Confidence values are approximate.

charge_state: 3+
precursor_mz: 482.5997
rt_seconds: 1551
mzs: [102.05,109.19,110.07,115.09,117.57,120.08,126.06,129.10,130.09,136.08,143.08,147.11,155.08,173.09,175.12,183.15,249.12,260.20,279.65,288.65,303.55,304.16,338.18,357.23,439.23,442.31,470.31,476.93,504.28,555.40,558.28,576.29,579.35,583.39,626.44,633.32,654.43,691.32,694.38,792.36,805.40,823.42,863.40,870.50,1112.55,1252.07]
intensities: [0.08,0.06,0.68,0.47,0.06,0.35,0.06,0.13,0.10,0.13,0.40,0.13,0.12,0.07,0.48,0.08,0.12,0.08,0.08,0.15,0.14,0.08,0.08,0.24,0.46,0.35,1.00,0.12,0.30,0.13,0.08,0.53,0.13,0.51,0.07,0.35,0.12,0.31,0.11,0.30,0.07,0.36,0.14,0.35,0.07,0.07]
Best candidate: RLSIIATDHTYR (secure, 99%)
Modified residues: none | Mass error: -1.0 ppm | Matched intensity: 65% | Bond coverage: 9 of 11 | Protein match: Collagen alpha-1(VI) chain (COL6A1, P12109)
Peak assignments: imm(H) at 110.07; imm(Y) at 136.08; internal AT-H2O at 155.08; internal AT at 173.09; y1 at 175.12; y4-H2O++ at 279.65; y4++ at 288.65; y2 at 338.18; b3 at 357.23; y3 at 439.23; a4 at 442.31; b4 at 470.31; precursor-NH3+++ at 476.93; b9++ at 504.28; a5 at 555.40; y4-H2O at 558.28; y4 at 576.29; b5 at 583.39; b6 at 654.43; y5 at 691.32; y6 at 792.36; y7 at 863.40; b8 at 870.50

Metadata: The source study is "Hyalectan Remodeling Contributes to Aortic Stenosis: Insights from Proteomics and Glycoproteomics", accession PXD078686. Sample origin: Homo sapiens. The sample: material: aortic valve leaflet; extract: 4 M guanidine hydrochloride extract (core matrisome), deglycosylated. Cleavage enzyme: trypsin. Which instrument and fragmentation? Q Exactive HF and HCD.